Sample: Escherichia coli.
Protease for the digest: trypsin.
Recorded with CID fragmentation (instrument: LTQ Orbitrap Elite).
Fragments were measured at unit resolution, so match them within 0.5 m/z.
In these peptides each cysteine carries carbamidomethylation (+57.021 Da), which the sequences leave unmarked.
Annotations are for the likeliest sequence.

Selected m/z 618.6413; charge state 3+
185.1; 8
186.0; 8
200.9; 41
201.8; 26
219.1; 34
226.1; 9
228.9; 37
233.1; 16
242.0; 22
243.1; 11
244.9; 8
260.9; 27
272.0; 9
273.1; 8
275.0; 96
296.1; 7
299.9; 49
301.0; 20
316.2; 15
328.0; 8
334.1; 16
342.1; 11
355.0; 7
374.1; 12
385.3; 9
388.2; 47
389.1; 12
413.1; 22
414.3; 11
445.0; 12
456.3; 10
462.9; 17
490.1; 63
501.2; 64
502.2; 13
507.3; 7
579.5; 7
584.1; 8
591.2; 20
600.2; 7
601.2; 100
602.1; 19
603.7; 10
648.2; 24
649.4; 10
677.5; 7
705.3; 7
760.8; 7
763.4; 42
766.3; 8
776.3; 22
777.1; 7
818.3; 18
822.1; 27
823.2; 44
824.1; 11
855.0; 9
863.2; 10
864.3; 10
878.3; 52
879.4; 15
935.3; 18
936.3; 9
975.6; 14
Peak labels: b2 219.1 | y2 275.0 | b5^2 296.1 | b3 334.1 | y3 388.2 | y3 13C 389.1 | b4-H2O 445.0 | b4 462.9 | y4 501.2 | y4 13C 502.2 | b5 591.2 | b11^2 or y10^2 603.7 | b6 or y5 648.2 | b12^2 677.5 | y13^2 760.8 | y6 763.4 | b7 776.3 | b7 13C 777.1 | y14^2 818.3 | b8 863.2 | y7 878.3 | y7 13C 879.4
Hits: {"AM(ox)DEQGKSLDDFLIKQ": "99%"}
Modified residues: oxidation on M2
Elemental formula: C79H128N20O29S
Calculated mass: 1852.8877 Da
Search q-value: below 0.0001
Source protein: DNA-binding protein H-NS (hns, P0ACG0)